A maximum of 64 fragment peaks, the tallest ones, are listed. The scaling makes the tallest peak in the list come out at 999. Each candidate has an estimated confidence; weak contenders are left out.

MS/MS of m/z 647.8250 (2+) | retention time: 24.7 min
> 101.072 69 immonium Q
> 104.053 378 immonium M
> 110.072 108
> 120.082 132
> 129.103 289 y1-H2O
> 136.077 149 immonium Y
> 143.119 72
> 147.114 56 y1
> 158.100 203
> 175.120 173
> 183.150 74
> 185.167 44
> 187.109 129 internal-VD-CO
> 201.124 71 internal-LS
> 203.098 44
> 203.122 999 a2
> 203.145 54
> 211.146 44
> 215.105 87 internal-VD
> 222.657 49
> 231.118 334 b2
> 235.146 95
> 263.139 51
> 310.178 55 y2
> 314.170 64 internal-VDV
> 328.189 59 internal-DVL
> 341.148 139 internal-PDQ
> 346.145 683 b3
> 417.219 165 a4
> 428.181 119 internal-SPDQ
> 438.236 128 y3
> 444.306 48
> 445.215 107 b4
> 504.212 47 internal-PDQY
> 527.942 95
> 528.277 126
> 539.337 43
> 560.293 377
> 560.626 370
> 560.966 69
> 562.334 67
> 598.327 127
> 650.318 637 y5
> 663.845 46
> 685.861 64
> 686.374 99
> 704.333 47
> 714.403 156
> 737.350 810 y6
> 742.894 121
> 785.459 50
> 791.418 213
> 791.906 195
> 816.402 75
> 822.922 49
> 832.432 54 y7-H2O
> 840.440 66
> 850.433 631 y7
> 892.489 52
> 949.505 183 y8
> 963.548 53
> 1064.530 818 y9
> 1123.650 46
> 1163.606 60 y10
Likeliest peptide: MVDVLSPDQYK
Posterior probability: 99%
Also possible: none close
Modified residues: none | Calculated monoisotopic mass: 1293.6275 Da | Share of listed intensity explained: 66% | Backbone bonds with an ion: 9 of 10 | From protein: Uncharacterized protein (DEACI_4150, A0A8S0Y0N5) | Position in protein: 44-54 | Organism: Acididesulfobacillus acetoxydans | Precursor neutral mass: 1293.635 Da

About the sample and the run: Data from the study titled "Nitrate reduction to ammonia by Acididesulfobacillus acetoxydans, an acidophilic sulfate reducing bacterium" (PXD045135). organism=Acididesulfobacillus acetoxydans. Experimental condition: strain: DSM 29876; material: cells; medium: anoxic basal medium with glycerol and yeast extract; time: mid-exponential phase; treatment: nitrate as electron acceptor (20 mM nitrate). The enzyme used for digestion was trypsin. Acquisition details: instrument Orbitrap Exploris 480, fragmentation HCD.